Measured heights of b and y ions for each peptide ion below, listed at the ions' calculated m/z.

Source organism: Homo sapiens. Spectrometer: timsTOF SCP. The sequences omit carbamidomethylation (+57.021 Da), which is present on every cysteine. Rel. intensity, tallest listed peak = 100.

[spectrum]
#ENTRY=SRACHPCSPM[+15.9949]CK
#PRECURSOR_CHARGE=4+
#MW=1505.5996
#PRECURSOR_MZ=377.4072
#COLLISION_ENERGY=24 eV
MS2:
244.140 / 68 [b2]
276.119 / 86 [y4²⁺]
306.637 / 100 [b5²⁺]
454.179 / 49 [y3]
475.208 / 47 [b4]
551.232 / 85 [y4]
612.267 / 69 [b5]

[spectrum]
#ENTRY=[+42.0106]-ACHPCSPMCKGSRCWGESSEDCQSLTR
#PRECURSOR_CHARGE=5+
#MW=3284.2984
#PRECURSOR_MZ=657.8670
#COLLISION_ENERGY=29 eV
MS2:
389.251 / 42 [y3]
440.203 / 98 [y7²⁺]
476.283 / 59 [y4]
604.341 / 58 [y5]
764.372 / 30 [y6]
857.843 / 100 [y14²⁺]
879.399 / 44 [y7]

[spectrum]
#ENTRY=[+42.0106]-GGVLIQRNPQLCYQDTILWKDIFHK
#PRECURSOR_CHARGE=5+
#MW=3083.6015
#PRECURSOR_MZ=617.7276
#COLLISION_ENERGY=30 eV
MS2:
284.172 / 61 [y2]
330.179 / 5 [y5²⁺]
369.213 / 34 [b4]
431.240 / 41 [y3]
482.297 / 47 [b5]
487.266 / 38 [y7²⁺]
543.808 / 42 [y8²⁺]
544.324 / 31 [y4]
600.350 / 42 [y9²⁺]
650.874 / 100 [y10²⁺]
659.351 / 5 [y5]
708.388 / 96 [y11²⁺]
772.417 / 57 [y12²⁺]
787.446 / 62 [y6]
853.949 / 48 [y13²⁺]
973.525 / 37 [y7]
990.506 / 20 [y15²⁺]
1086.609 / 33 [y8]
1199.693 / 12 [y9]
1415.768 / 5 [y11]

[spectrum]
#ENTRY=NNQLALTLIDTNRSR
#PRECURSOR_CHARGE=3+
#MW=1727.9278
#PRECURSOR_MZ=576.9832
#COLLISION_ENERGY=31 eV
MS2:
357.152 / 33 [b3]
470.236 / 34 [b4]
487.773 / 78 [y8²⁺]
538.296 / 71 [y9²⁺]
594.838 / 27 [y10²⁺]
630.357 / 100 [y11²⁺]
633.343 / 7 [y5]
686.899 / 55 [y12²⁺]
748.370 / 16 [y6]
750.928 / 74 [y13²⁺]
807.950 / 31 [y14²⁺]